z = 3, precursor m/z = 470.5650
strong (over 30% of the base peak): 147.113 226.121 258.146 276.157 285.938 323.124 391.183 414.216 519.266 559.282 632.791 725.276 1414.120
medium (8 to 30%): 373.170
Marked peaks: 147.113 [y1 +K]; 276.157 [y2 +E]; 391.183 [y3 +D]; 519.266 [y8^2+]; 258.146 [b2 +KE]; 373.170 [b3 +D]; 632.791 [y10-NH3^2+]
Proposed peptide: KEDFEELKDEK
Assignment confidence: 99%
Calculated monoisotopic mass: 1408.6722 Da
Precursor mass error: +0.7 ppm
Matched intensity: 62%
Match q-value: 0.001

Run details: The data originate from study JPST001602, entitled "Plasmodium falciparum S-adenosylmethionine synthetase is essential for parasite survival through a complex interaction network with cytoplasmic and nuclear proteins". The digest was prepared with trypsin. The technique used to fragment the peptides was HCD.